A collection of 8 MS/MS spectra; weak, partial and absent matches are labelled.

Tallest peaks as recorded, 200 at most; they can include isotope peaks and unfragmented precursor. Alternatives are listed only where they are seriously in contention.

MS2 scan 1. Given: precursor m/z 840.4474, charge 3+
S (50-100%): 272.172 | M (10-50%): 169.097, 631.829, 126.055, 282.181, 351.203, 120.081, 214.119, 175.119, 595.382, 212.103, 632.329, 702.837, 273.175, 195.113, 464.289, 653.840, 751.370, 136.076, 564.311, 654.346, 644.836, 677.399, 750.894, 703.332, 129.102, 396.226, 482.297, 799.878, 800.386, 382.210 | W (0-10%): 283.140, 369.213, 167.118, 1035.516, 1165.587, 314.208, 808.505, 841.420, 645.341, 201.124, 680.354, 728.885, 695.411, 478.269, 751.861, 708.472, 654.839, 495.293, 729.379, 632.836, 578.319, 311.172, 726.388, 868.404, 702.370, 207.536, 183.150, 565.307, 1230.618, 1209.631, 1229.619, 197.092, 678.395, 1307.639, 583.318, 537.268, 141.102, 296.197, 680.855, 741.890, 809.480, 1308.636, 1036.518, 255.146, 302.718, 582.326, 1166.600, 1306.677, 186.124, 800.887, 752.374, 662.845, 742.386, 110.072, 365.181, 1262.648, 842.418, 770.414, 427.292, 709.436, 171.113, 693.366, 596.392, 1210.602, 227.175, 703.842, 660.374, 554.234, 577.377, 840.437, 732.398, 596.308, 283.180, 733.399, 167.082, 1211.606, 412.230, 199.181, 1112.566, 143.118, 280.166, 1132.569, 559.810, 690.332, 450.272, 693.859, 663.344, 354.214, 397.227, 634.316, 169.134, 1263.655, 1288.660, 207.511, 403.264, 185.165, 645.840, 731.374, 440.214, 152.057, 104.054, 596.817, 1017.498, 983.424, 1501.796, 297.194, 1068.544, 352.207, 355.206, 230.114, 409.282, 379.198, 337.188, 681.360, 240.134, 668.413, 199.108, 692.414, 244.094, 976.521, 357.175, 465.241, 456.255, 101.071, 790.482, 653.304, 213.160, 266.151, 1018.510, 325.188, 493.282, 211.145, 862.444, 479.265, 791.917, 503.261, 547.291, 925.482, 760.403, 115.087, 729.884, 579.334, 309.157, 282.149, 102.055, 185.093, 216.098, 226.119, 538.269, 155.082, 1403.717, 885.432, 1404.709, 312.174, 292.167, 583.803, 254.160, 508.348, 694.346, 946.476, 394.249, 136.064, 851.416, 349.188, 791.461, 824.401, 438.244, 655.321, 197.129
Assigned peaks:
m/z 175.12: y1 +R
m/z 272.17: y2 +P
m/z 554.23: y4 +TT[Phospho]
m/z 653.30: y5 +V
m/z 983.42: y8 +DSQ
m/z 702.84: y13^2+
m/z 799.88: y15^2+ +PP
m/z 214.12: b2 +VN
m/z 311.17: b3 +P
m/z 382.21: b4 +A
m/z 495.29: b5 +L
m/z 582.33: b6 +S
m/z 695.41: b7 +I
m/z 254.16: y2-18
m/z 255.15: y2-17
m/z 355.21: y3-98
m/z 456.26: y4-98
m/z 770.41: y7-98
m/z 1112.57: y11-98
m/z 1209.63: y12-98
m/z 1306.68: y13-98
m/z 653.84: y13-98^2+
m/z 1403.72: y14-98
m/z 702.37: y14-98^2+
m/z 750.89: y15-98^2+
m/z 197.09: b2-17
m/z 365.18: b4-17
m/z 478.27: b5-17
m/z 564.31: b6-18
m/z 677.40: b7-18
m/z 790.48: b8-18
m/z 791.46: b8-17
m/z 186.12: a2
m/z 283.18: a3
m/z 354.21: a4
m/z 212.10: int PGG
m/z 282.18: int PAL
m/z 283.14: int NPA
m/z 292.17: int PPP
m/z 296.20: int LSI-18
m/z 309.16: int PPGG
m/z 314.21: int LSI
m/z 325.19: int PGGI
m/z 349.19: int PPPG
m/z 369.21: int PALS
m/z 396.23: int NPAL
m/z 427.29: int LSII
m/z 440.21: int PGGID
m/z 482.30: int PALSI
m/z 503.26: int PPPPGG
m/z 537.27: int PPGGID
m/z 595.38: int PALSII
m/z 101.07: immonium Q
m/z 273.18: y2 isotope
m/z 312.17: b3 isotope
m/z 397.23: int NPAL isotope
m/z 538.27: int PPGGID isotope
m/z 654.35: y13-98^2+ isotope
m/z 800.39: y15^2+ isotope
m/z 800.89: y15^2+ 2nd isotope
m/z 1404.71: y14-98 isotope
Rank 1: VNPALSIIIPPPPGGIDSQVTT[Phospho]PR (prob. 80%); alternatively VNPALSIIIPPPPGGIDSQVT[Phospho]TPR (prob. 15%)
Source protein: WD repeat containing protein 48 (NCU01569, Q1K4X0) | Species: Neurospora crassa

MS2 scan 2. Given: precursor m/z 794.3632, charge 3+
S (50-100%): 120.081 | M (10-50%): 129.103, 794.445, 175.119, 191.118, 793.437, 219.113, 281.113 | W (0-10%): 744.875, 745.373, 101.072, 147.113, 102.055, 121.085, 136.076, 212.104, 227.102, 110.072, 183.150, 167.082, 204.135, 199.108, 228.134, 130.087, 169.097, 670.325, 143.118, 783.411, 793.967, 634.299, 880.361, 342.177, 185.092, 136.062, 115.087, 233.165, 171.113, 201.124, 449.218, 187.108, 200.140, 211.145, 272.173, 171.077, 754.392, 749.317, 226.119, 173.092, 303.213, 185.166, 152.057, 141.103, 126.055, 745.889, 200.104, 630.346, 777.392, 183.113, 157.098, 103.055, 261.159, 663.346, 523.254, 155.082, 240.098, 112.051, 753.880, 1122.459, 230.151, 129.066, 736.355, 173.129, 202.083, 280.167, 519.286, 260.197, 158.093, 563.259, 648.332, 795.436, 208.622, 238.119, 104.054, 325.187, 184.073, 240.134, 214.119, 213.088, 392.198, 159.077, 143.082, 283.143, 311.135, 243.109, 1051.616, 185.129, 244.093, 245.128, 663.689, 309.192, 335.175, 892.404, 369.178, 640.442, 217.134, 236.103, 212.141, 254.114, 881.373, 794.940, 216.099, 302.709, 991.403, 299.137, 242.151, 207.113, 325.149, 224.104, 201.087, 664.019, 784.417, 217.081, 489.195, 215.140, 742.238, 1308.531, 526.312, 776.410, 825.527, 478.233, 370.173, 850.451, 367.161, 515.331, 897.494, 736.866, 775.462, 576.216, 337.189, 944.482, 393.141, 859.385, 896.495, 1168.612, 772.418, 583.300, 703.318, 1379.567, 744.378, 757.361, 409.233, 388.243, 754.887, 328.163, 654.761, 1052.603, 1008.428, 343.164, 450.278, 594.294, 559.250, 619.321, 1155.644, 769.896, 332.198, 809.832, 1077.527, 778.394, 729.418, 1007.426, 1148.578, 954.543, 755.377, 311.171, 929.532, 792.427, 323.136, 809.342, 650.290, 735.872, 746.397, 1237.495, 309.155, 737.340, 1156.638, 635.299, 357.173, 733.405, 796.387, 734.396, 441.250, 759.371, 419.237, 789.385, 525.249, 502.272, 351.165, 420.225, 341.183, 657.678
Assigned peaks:
m/z 147.11: y1 +K
m/z 204.14: y2 +G
m/z 335.18: y3 +M
m/z 392.20: y4 +G
m/z 449.22: y5 +G
m/z 563.26: y6 +N
m/z 634.30: y7 +A
m/z 749.32: y8 +D
m/z 880.36: y9 +M
m/z 1008.43: y10 +Q
m/z 219.11: b2 +AF
m/z 332.20: b3 +I
m/z 129.10: y1-18
m/z 130.09: y1-17
m/z 187.11: y2-17
m/z 991.40: y10-17
m/z 809.83: y15-18^2+
m/z 502.27: b5-18
m/z 191.12: a2
m/z 243.11: int ANG
m/z 101.07: immonium Q
m/z 104.05: immonium M
m/z 120.08: immonium F
m/z 121.09: immonium F isotope
m/z 635.30: y7 isotope
Rank 1: AFISTKPSFS[Phospho]NLQMDANGGMGK (prob. 40%); alternatively AFISTKPS[Phospho]FSNLQMDANGGMGK (prob. 20%); alternatively AFIS[Phospho]TKPSFSNLQMDANGGMGK (prob. 15%); alternatively AFIST[Phospho]KPSFSNLQMDANGGMGK (prob. 10%)
Source protein: SAM binding domain-containing protein (NCU07784, Q1K681) | Species: Neurospora crassa

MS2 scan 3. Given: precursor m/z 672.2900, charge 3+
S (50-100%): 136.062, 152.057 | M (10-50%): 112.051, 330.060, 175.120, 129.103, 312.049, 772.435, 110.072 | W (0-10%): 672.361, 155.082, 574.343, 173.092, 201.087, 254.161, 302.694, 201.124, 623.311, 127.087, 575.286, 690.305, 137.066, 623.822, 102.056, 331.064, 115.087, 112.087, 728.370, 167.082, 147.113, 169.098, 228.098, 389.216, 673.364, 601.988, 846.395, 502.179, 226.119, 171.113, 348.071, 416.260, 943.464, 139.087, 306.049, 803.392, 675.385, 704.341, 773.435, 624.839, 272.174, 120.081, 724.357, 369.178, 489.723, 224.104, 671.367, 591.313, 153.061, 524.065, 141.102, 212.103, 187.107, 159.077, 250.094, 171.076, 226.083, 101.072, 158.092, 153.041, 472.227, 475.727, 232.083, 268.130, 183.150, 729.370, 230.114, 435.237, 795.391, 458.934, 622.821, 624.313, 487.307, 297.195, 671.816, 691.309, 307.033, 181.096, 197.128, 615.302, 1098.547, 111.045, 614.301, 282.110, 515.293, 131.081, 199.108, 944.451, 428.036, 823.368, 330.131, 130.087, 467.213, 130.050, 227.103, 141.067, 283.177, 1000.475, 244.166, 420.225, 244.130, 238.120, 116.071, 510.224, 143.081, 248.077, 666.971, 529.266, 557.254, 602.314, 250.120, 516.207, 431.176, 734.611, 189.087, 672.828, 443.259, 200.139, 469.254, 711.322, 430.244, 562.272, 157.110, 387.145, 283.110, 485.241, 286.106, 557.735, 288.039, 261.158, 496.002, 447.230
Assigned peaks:
m/z 175.12: y1 +R
m/z 389.22: y3 +VD
m/z 575.29: y5 +AD
m/z 690.31: y6 +D
m/z 846.40: y8 +GV
m/z 943.46: y9 +P
m/z 472.23: y9^2+
m/z 1000.48: y10 +G
m/z 254.16: b2 +RP
m/z 157.11: y1-18
m/z 158.09: y1-17
m/z 614.30: b13-98^2+
m/z 112.09: immonium R-17
m/z 691.31: y6 isotope
Rank 1: RPSAM[Oxidation]STS[Phospho]TGPGVDADVDR (prob. 35%); alternatively RPSAM[Oxidation]STST[Phospho]GPGVDADVDR (prob. 20%); alternatively RPSAM[Oxidation]S[Phospho]TSTGPGVDADVDR (prob. 10%); alternatively RPSAM[Oxidation]ST[Phospho]STGPGVDADVDR (prob. 10%); alternatively other (prob. 25%)
Source protein: Transcription factor BYE1 (NCU05943, Q7S2D5) | Species: Neurospora crassa

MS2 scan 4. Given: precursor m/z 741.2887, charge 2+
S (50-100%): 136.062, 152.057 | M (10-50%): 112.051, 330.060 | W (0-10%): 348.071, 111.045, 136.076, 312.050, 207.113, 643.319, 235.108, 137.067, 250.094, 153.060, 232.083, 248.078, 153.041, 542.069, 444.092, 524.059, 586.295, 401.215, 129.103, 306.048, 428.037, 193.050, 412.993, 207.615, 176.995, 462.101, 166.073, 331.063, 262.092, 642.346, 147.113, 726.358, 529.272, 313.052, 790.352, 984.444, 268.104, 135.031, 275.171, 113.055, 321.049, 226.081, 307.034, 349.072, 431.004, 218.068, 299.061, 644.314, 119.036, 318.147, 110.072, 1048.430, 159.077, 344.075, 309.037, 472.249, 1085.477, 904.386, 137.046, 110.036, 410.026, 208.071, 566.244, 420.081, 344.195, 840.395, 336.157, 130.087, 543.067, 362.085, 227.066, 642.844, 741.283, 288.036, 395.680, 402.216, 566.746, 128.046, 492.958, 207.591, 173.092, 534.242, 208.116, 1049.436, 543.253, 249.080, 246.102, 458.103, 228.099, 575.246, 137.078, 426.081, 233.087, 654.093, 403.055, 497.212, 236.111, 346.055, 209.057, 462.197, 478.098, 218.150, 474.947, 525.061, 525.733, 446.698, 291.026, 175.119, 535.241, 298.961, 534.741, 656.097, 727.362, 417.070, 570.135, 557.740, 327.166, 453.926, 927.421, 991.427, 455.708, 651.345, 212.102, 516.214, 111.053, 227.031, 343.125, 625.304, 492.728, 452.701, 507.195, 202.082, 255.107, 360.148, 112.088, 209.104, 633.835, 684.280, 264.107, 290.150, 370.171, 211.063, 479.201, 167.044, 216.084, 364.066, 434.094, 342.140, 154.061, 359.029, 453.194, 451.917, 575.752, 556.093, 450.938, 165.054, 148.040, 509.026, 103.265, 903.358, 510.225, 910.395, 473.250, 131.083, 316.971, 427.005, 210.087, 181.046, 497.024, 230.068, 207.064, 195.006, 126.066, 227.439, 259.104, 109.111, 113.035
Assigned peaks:
m/z 147.11: y1 +K
m/z 218.15: y2 +A
m/z 275.17: y3 +G
m/z 684.28: y8
m/z 235.11: b2 +YA
m/z 336.16: b3 +T
m/z 129.10: y1-18
m/z 130.09: y1-17
m/z 344.20: y4-98
m/z 401.22: y5-98
m/z 472.25: y6-98
m/z 529.27: y7-98
m/z 586.30: y8-98
m/z 643.32: y9-98
m/z 790.35: y10-98
m/z 395.68: y10-98^2+
m/z 904.39: y11-98
m/z 452.70: y11-98^2+
m/z 991.43: y12-98
m/z 1048.43: y13-98
m/z 575.25: y14-98^2+
m/z 318.15: b3-18
m/z 462.20: b5-18
m/z 207.11: a2
m/z 136.08: immonium Y
m/z 137.08: immonium Y isotope
m/z 236.11: b2 isotope
m/z 402.22: y5-98 isotope
m/z 473.25: y6-98 isotope
m/z 575.75: y14-98^2+ isotope
m/z 1049.44: y13-98 isotope
Rank 1: YATGSNM[Oxidation]GGGAGS[Phospho]GAK (prob. 90%)
Mods: oxidation on M7 and phosphorylation on S13 | Mass error: -1.7 ppm | Source protein: GTPase Ras2p (NCU06111, Q7S5H7) | Species: Neurospora crassa

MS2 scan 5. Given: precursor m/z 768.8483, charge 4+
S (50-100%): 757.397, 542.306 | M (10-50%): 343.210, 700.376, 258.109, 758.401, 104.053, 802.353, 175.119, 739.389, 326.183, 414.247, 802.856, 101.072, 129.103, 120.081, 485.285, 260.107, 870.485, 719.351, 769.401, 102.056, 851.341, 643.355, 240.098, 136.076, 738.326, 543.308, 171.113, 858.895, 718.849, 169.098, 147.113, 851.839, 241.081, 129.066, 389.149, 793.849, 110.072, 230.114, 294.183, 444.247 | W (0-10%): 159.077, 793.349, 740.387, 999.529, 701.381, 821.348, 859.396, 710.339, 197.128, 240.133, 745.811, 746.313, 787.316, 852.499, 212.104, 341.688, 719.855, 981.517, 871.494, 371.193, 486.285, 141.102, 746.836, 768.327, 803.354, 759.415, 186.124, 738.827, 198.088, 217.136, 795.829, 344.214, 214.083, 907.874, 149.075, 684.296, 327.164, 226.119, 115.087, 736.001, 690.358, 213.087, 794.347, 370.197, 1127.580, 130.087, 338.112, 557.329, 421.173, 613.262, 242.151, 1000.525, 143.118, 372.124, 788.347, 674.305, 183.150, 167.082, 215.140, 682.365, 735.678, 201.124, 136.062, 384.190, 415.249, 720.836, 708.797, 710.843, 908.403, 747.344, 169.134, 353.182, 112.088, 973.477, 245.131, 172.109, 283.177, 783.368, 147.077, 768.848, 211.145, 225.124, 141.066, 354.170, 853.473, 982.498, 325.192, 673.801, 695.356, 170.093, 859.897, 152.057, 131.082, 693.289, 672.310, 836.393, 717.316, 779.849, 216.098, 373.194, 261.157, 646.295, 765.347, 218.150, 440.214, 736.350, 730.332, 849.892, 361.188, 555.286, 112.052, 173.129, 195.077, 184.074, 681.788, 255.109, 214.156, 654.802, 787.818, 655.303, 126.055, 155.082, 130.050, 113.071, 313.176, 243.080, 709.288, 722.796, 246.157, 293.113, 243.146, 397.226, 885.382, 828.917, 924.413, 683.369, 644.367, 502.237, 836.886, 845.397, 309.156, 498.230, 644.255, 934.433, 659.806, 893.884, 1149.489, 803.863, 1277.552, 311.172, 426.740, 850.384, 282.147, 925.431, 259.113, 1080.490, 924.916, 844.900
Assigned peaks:
m/z 175.12: y1 +R
m/z 246.16: y2 +A
m/z 343.21: y3 +P
m/z 172.11: y3^2+
m/z 414.25: y4 +A
m/z 485.29: y5 +A
m/z 243.15: y5^2+
m/z 542.31: y6 +G
m/z 643.36: y7 +T
m/z 700.38: y8 +G
m/z 757.40: y9 +G
m/z 870.49: y10 +L
m/z 999.53: y11 +E
m/z 1127.58: y12 +Q
m/z 171.11: b2 +IG
m/z 338.11: b3 +S[Phospho]
m/z 722.80: b14^2+
m/z 787.32: b15^2+ +E
m/z 851.34: b16^2+ +Q
m/z 326.18: y3-17
m/z 313.18: y7-18^2+
m/z 682.37: y8-18
m/z 341.69: y8-18^2+
m/z 739.39: y9-18
m/z 370.20: y9-18^2+
m/z 426.74: y10-18^2+
m/z 981.52: y11-18
m/z 982.50: y11-17
m/z 555.29: y12-18^2+
m/z 240.13: b3-98
m/z 327.16: b4-98
m/z 384.19: b5-98
m/z 498.23: b7-98
m/z 613.26: b8-98
m/z 684.30: b9-98
m/z 783.37: b10-98
m/z 673.80: b14-98^2+
m/z 738.33: b15-98^2+
m/z 802.35: b16-98^2+
m/z 858.90: b17-98^2+
m/z 924.41: b18-98^2+
m/z 1149.49: b21-18^2+
m/z 143.12: a2
m/z 768.85: precursor^4+
m/z 129.07: int GA
m/z 131.08: int GT-28
m/z 141.07: int GT-18
m/z 141.10: int AP-28
m/z 159.08: int GT
m/z 169.10: int AP
m/z 198.09: int GGT-18
m/z 212.10: int TGA-18
m/z 214.16: int QL-28
m/z 216.10: int GGT
m/z 217.14: int LM-28
m/z 230.11: int TGA
m/z 240.10: int EQ-18
m/z 242.15: int QL
m/z 245.13: int LM
m/z 258.11: int EQ
m/z 260.11: int MQ
m/z 293.11: int EY
m/z 311.17: int AAPA
m/z 353.18: int EQL-18
m/z 371.19: int EQL
m/z 373.19: int QLM
m/z 389.15: int MQE
m/z 421.17: int YEQ
m/z 502.24: int EQLM
m/z 101.07: immonium Q
m/z 102.06: immonium E
m/z 104.05: immonium M
m/z 112.09: immonium R-17
m/z 136.08: immonium Y
m/z 259.11: int EQ isotope
m/z 344.21: y3 isotope
m/z 415.25: y4 isotope
m/z 486.29: y5 isotope
m/z 543.31: y6 isotope
m/z 674.31: b14-98^2+ isotope
m/z 683.37: y8-18 isotope
m/z 701.38: y8 isotope
m/z 738.83: b15-98^2+ isotope
m/z 740.39: y9-18 isotope
m/z 758.40: y9 isotope
m/z 787.82: b15^2+ isotope
m/z 802.86: b16-98^2+ isotope
m/z 803.35: b16-98^2+ 2nd isotope
m/z 803.86: b16-98^2+ 3rd isotope
m/z 851.84: b16^2+ isotope
m/z 859.40: b17-98^2+ isotope
m/z 859.90: b17-98^2+ 2nd isotope
m/z 871.49: y10 isotope
m/z 924.92: b18-98^2+ isotope
m/z 1000.53: y11 isotope
Rank 1: IGS[Phospho]SGGGDAVDREYEQLMQELGGTGAAPAR (prob. 70%); alternatively IGSS[Phospho]GGGDAVDREYEQLMQELGGTGAAPAR (prob. 25%)
Source protein: Branchpoint-bridging protein (bbp-1, Q8NIW7) | Species: Neurospora crassa

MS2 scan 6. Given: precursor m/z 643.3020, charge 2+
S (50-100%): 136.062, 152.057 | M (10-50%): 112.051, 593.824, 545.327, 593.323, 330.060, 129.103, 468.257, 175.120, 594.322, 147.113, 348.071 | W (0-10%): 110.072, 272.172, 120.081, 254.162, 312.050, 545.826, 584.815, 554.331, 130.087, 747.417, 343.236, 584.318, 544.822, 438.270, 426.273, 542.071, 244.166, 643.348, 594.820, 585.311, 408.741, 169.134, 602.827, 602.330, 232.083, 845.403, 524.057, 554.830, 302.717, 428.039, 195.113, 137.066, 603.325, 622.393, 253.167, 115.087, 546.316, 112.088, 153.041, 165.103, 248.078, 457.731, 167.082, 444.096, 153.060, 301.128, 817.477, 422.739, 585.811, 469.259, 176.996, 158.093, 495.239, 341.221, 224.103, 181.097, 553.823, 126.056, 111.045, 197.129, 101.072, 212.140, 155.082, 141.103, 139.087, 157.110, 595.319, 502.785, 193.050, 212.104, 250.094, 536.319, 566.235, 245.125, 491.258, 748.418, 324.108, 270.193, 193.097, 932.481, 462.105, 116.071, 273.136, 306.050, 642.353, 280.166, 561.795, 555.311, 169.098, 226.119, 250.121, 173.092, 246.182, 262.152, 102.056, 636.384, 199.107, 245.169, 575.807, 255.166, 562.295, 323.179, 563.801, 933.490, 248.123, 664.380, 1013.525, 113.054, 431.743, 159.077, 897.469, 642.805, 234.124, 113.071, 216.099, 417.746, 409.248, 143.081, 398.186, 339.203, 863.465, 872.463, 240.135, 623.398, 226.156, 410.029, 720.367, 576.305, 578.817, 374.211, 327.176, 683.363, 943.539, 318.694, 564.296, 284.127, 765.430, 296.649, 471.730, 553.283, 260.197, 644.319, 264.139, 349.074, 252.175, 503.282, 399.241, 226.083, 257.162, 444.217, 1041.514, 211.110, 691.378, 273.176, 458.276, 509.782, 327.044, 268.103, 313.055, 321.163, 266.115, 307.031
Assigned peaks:
m/z 147.11: y1 +K
m/z 246.18: y2 +V
m/z 343.24: y3 +P
m/z 720.37: y6 +PVT[Phospho]
m/z 270.19: b2 +IR
m/z 566.24: b4 +ES[Phospho]
m/z 129.10: y1-18
m/z 130.09: y1-17
m/z 426.27: y4-98
m/z 622.39: y6-98
m/z 253.17: b2-17
m/z 468.26: b4-98
m/z 664.38: b6-98
m/z 471.73: b8-98^2+
m/z 1041.51: b9-98
m/z 102.06: immonium E
m/z 112.09: immonium R-17
m/z 469.26: b4-98 isotope
m/z 623.40: y6-98 isotope
Rank 1: IRES[Phospho]PVT[Phospho]PVK (prob. 90%)
Mods: phosphorylation on S4 and phosphorylation on T7 | Mass error: +1.1 ppm | Source protein: Chitin synthase activator (NCU09322, V5IRJ9) | Species: Neurospora crassa

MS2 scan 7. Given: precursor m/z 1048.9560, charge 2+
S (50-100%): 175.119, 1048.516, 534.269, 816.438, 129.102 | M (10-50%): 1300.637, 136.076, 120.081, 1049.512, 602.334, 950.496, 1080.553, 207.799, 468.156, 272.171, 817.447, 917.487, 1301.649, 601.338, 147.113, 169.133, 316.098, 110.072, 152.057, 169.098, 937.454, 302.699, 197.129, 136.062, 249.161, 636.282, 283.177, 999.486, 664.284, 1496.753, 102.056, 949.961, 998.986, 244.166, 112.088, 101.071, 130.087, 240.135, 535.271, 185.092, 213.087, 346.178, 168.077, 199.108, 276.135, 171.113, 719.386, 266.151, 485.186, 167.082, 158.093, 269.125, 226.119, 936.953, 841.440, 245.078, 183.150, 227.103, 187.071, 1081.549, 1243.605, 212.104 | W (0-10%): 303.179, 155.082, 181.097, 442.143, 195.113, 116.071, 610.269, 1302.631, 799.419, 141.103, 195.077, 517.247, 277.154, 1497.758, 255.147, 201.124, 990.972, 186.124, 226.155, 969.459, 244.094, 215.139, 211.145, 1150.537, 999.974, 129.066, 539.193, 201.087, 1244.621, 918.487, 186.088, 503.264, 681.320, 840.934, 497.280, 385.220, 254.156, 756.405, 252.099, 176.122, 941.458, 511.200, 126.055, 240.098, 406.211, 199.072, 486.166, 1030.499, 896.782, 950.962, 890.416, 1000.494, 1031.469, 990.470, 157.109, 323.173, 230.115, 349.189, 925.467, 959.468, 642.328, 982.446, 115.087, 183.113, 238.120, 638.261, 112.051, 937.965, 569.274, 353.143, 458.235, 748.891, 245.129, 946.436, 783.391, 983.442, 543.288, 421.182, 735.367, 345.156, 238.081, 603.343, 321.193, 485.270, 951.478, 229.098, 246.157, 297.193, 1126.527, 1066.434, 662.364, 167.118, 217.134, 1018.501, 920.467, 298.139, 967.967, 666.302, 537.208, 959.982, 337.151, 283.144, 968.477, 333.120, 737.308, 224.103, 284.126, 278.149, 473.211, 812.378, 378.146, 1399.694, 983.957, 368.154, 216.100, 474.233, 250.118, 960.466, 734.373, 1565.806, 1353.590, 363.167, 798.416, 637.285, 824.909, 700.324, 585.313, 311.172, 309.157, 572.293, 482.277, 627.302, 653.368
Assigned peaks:
m/z 175.12: y1 +R
m/z 534.27: y4 +PFD
m/z 662.36: y5 +K
m/z 719.39: y6 +G
m/z 816.44: y7 +P
m/z 917.49: y8 +T
m/z 1080.55: y9 +Y
m/z 1243.61: y10 +Y
m/z 1300.64: y11 +G
m/z 1399.69: y12 +V
m/z 1496.75: y13 +P
m/z 186.09: b2 +QG
m/z 333.12: b3 +M[Oxidation]
m/z 157.11: y1-18
m/z 517.25: y4-17
m/z 799.42: y7-17
m/z 783.39: y14-18^2+
m/z 168.08: b2-18
m/z 269.13: b3-64
m/z 316.10: b3-17
m/z 101.07: a1
m/z 158.09: a2
m/z 999.97: precursor-98^2+
m/z 283.18: int PGK
m/z 642.33: int PGKPFD
m/z 112.09: immonium R-17
m/z 120.08: immonium F
m/z 136.08: immonium Y
m/z 176.12: y1 isotope
m/z 535.27: y4 isotope
m/z 817.45: y7 isotope
m/z 918.49: y8 isotope
m/z 1081.55: y9 isotope
m/z 1301.65: y11 isotope
m/z 1497.76: y13 isotope
Rank 1: QGM[Oxidation]T[Phospho]SPVGYYTPGKPFDR (prob. 60%); alternatively QGM[Oxidation]TS[Phospho]PVGYYTPGKPFDR (prob. 40%)
Source protein: RNA binding protein (NCU00556, Q7SF93) | Species: Neurospora crassa

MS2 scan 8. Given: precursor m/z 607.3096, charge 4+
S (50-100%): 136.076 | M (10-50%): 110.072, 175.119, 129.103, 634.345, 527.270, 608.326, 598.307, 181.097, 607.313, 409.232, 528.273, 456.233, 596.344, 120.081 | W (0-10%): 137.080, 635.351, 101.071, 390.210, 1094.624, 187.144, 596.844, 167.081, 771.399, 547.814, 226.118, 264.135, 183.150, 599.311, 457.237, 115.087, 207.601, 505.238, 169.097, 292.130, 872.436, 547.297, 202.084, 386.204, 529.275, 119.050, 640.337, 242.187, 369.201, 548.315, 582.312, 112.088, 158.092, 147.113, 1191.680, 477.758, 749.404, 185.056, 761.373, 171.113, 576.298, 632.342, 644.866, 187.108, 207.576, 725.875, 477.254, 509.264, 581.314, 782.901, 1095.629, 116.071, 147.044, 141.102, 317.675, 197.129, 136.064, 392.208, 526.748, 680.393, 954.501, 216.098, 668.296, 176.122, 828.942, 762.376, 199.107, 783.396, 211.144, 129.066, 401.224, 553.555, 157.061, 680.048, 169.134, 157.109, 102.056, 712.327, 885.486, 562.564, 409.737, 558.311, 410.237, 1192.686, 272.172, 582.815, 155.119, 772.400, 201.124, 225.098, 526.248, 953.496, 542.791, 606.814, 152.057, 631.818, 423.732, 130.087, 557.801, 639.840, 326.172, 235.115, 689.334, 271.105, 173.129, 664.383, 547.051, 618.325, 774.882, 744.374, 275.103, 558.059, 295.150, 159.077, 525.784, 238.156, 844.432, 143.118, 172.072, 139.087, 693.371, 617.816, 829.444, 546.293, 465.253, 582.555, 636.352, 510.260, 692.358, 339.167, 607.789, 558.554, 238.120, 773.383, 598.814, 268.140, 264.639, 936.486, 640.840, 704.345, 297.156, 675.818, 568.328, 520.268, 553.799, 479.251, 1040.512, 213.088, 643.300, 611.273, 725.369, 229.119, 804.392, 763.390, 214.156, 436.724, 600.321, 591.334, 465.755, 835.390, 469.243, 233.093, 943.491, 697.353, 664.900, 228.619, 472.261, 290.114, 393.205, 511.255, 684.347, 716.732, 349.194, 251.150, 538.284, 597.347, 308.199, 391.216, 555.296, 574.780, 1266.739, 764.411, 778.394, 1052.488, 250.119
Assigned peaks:
m/z 175.12: y1 +R
m/z 409.23: y3 +PH
m/z 634.35: y5 +PQ
m/z 317.68: y5^2+
m/z 771.40: y6 +H
m/z 386.20: y6^2+
m/z 1094.62: y9 +PLL
m/z 547.81: y9^2+
m/z 1191.68: y10 +P
m/z 596.34: y10^2+
m/z 644.87: y11^2+ +P
m/z 292.13: b2 +YQ
m/z 576.30: b4 +QR
m/z 744.37: b6 +PA
m/z 872.44: b7 +Q
m/z 436.72: b7^2+
m/z 598.31: b15^3+
m/z 157.11: y1-18
m/z 158.09: y1-17
m/z 295.15: y2-17
m/z 392.21: y3-17
m/z 520.27: y4-17
m/z 275.10: b2-17
m/z 953.50: b8-18
m/z 477.25: b8-18^2+
m/z 1040.51: b9-98
m/z 617.82: b11-98^2+
m/z 936.49: b16-18^2+
m/z 264.14: a2
m/z 607.31: precursor^4+
m/z 141.10: int PA-28
m/z 169.10: int PA
m/z 183.15: int PL-28
m/z 211.14: int PL
m/z 226.12: int PQ
m/z 251.15: int LH
m/z 297.16: int PAQ
m/z 308.20: int PPL
m/z 101.07: immonium Q
m/z 110.07: immonium H
m/z 112.09: immonium R-17
m/z 136.08: immonium Y
m/z 137.08: immonium Y isotope
m/z 176.12: y1 isotope
m/z 410.24: y3 isotope
m/z 477.76: b8-18^2+ isotope
m/z 548.32: y9^2+ isotope
m/z 596.84: y10^2+ isotope
m/z 597.35: y10^2+ 2nd isotope
m/z 635.35: y5 isotope
m/z 636.35: y5 2nd isotope
m/z 772.40: y6 isotope
m/z 1095.63: y9 isotope
m/z 1192.69: y10 isotope
Rank 1: YQQRPAQVS[Phospho]PPPLLHPQPHR (prob. 99%)
Mods: phosphorylation on S9 | Mass error: -3.1 ppm | Source protein: UPF0132 domain-containing protein (NCU04413, Q7RZ61) | Species: Neurospora crassa

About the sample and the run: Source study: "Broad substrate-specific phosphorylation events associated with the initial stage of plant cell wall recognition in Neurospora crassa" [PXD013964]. Sampled organism(s): Neurospora crassa. Peptides were produced with trypsin as the protease. Measurements were performed with Q Exactive as the instrument.